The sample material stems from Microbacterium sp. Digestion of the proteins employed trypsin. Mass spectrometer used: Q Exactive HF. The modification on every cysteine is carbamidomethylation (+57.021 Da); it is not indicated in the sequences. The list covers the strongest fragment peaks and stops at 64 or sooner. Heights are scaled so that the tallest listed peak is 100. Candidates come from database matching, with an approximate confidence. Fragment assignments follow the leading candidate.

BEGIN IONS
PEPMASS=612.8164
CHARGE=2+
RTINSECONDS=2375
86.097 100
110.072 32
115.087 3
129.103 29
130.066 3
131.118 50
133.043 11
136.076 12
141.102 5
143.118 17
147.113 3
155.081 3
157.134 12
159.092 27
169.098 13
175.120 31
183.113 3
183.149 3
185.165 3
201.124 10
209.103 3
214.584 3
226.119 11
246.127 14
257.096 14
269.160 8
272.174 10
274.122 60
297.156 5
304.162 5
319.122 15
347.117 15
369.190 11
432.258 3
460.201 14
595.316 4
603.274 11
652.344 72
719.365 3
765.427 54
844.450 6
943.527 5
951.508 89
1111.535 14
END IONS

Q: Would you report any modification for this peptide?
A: The answer is no.

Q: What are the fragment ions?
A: 175.120 y1 +R | 304.162 y2 +E | 432.258 y3 +K | 595.316 y4 +Y | 652.344 y5 +G | 765.427 y6 +L | 951.508 y7 +W | 1111.535 y8 +C | 274.122 b2 +IC | 460.201 b3 +W | 246.127 a2 | 319.122 internal CW-28 | 347.117 internal CW | 86.097 imm(L/I) | 133.043 imm(C(cam)) | 136.076 imm(Y) | 159.092 imm(W)

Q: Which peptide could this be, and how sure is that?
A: ICWLGYKER (0.99)

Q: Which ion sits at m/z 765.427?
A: Peak at m/z 765.427, assigned y6: the last 6 residues (LGYKER), charge 1+.